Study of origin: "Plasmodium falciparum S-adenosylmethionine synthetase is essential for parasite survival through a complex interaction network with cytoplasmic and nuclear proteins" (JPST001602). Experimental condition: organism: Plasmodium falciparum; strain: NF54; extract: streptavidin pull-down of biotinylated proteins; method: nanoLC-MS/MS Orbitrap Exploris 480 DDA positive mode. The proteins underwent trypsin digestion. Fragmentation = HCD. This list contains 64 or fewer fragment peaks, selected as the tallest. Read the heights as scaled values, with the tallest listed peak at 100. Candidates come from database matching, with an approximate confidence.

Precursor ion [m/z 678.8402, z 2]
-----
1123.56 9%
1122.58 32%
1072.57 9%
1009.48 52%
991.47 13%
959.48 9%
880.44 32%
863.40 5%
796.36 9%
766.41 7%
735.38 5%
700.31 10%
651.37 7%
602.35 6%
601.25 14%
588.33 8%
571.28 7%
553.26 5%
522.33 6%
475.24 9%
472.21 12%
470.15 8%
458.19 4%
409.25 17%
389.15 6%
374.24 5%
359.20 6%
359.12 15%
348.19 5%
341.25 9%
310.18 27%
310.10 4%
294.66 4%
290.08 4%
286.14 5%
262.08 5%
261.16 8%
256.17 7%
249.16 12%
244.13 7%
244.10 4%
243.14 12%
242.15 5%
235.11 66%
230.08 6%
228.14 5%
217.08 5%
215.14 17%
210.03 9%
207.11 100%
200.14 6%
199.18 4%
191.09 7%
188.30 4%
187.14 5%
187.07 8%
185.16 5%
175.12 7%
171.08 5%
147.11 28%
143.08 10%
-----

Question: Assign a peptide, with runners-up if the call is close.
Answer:
#1 AYIENDEIVYK (very strong)

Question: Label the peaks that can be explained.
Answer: 147.11 -> y1+, 207.11 -> a2+, 215.14 -> internal-IE-CO, 230.08 -> internal-ND, 235.11 -> b2+, 243.14 -> internal-IE, 244.10 -> internal-EN, 310.18 -> y2+, 348.19 -> b3+, 359.12 -> internal-END, 409.25 -> y3+, 472.21 -> internal-IEND, 522.33 -> y4+, 651.37 -> y5+, 766.41 -> y6+, 880.44 -> y7+, 991.47 -> y8-H2O+, 1009.48 -> y8+, 1122.58 -> y9+